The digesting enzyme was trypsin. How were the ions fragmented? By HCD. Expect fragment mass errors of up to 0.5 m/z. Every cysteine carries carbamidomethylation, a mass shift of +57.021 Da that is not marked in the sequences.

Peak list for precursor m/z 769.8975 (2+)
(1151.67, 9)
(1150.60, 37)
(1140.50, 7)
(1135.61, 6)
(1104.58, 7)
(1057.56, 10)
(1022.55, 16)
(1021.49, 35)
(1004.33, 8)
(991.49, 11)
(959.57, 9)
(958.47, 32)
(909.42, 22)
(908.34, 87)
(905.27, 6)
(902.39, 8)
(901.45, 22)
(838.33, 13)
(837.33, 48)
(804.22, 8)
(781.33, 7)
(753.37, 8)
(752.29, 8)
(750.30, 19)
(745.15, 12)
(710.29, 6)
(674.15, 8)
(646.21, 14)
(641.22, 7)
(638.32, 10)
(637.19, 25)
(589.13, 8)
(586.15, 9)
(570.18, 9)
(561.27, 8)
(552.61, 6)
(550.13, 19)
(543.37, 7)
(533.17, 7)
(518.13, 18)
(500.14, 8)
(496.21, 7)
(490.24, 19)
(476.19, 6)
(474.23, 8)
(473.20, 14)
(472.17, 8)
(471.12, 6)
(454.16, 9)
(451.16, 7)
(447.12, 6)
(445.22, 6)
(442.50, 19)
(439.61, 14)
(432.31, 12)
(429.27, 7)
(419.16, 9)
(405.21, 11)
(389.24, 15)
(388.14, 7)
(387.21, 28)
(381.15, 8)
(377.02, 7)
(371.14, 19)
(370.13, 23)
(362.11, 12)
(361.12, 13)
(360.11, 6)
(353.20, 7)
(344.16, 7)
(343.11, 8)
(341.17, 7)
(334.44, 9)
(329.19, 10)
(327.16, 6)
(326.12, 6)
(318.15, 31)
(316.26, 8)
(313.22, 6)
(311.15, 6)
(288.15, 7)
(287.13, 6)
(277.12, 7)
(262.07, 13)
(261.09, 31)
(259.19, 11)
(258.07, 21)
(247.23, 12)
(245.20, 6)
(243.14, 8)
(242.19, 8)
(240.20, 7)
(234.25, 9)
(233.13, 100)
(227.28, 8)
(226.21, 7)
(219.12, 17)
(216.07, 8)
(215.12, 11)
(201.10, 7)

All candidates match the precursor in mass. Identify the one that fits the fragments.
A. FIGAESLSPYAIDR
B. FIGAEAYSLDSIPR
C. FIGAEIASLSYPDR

C; FIGAEIASLSYPDR.

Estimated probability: 0.99
Annotated peaks: a2 at 233.13 | b2-H2O at 243.14 | b2 at 261.09 | b3 at 318.15 | a4 at 361.12 | y3-NH3 at 370.13 | y3 at 387.21 | y3+i at 388.14 | b4 at 389.24 | y7(2+) at 419.16 | a5 at 490.24 | b5-H2O at 500.14 | b5 at 518.13 | y4-NH3 at 533.17 | y4 at 550.13 | y5 at 637.19 | y5+i at 638.32 | y6 at 750.30 | y7 at 837.33 | y7+i at 838.33 | b9 at 902.39 | y8 at 908.34 | y8+i at 909.42 | y9 at 1021.49 | y9+i at 1022.55 | y10 at 1150.60 | y10+i at 1151.67